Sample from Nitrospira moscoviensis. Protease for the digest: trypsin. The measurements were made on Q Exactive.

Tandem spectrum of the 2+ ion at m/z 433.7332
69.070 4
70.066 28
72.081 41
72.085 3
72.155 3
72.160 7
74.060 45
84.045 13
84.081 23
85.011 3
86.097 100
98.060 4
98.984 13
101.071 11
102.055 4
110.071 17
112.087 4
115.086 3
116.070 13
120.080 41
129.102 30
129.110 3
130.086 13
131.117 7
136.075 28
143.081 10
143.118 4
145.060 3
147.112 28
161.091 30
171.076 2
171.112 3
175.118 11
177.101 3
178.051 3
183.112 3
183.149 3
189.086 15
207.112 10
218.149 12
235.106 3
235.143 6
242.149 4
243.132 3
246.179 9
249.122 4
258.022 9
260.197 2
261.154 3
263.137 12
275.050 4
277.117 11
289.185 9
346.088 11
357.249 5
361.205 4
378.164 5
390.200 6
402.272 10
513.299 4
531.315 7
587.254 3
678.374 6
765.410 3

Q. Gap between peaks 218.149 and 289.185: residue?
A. They sit 71.036 apart, and that matches alanine (A) (residue mass 71.037).

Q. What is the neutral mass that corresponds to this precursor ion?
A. Using (m/z − 1.00728) × 2, the mass is 865.452 Da.

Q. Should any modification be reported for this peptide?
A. No modifications to list.

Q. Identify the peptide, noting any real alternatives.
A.
* TSFELAAK | confident

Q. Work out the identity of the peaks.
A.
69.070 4 unassigned
70.066 28 unassigned
72.081 41 unassigned
72.085 3 unassigned
72.155 3 unassigned
72.160 7 unassigned
74.060 45 a1
84.045 13 immonium E-18
84.081 23 immonium K-17
85.011 3 unassigned
86.097 100 immonium L/I
98.060 4 unassigned
98.984 13 unassigned
101.071 11 unassigned
102.055 4 immonium E
110.071 17 unassigned
112.087 4 unassigned
115.086 3 AA-28 internal
116.070 13 unassigned
120.080 41 immonium F
129.102 30 y1-18
129.110 3 unassigned
130.086 13 y1-17
131.117 7 unassigned
136.075 28 unassigned
143.081 10 AA internal
143.118 4 unassigned
145.060 3 unassigned
147.112 28 y1
161.091 30 a2
171.076 2 b2-18
171.112 3 unassigned
175.118 11 unassigned
177.101 3 unassigned
178.051 3 unassigned
183.112 3 unassigned
183.149 3 unassigned
189.086 15 b2
207.112 10 SF-28 internal
218.149 12 y2
235.106 3 SF internal
235.143 6 unassigned
242.149 4 unassigned
243.132 3 EL internal
246.179 9 unassigned
249.122 4 FE-28 internal
258.022 9 unassigned
260.197 2 unassigned
261.154 3 unassigned
263.137 12 unassigned
275.050 4 unassigned
277.117 11 FE internal
289.185 9 y3
346.088 11 unassigned
357.249 5 unassigned
361.205 4 unassigned
378.164 5 unassigned
390.200 6 FEL internal
402.272 10 y4
513.299 4 y5-18
531.315 7 y5
587.254 3 unassigned
678.374 6 y6
765.410 3 y7

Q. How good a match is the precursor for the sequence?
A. Calculated m/z 433.7345 implies an error of -3.1 ppm.